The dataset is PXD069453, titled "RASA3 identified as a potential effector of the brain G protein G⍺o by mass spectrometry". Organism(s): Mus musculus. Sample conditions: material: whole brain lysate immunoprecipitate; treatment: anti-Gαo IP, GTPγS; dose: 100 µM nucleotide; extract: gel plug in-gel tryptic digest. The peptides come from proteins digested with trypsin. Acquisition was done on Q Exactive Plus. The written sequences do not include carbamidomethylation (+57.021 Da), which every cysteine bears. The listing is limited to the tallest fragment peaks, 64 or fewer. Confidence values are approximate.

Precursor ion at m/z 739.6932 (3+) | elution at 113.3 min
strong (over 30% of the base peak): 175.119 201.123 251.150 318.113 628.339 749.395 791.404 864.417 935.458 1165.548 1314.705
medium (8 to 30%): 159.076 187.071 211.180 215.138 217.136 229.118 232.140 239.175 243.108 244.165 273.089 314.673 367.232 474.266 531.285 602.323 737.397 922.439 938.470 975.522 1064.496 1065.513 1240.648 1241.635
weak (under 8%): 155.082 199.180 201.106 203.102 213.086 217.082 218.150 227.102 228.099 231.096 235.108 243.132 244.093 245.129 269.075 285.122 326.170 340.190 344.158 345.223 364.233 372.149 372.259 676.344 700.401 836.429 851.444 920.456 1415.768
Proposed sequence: LHLGSTQDSLTEADFQELGR
Conf.: 90%
Modified residues: none | Monoisotopic mass: 2216.0709 Da | Error: -5.9 ppm | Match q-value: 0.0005 | Protein: vesicle-fusing ATPase (Vps4b, Q3U8P5) | Organism: Mus musculus | Residues whose order the peaks leave open: L1-H2, G4-Q7, D8-L10
Fragment annotation:
175.119,y1
232.140,y2
345.223,y3
474.266,y4
602.323,y5
749.395,y6
864.417,y7
935.458,y8
1064.496,y9
1165.548,y10
251.150,b2
364.233,b3
737.397,b7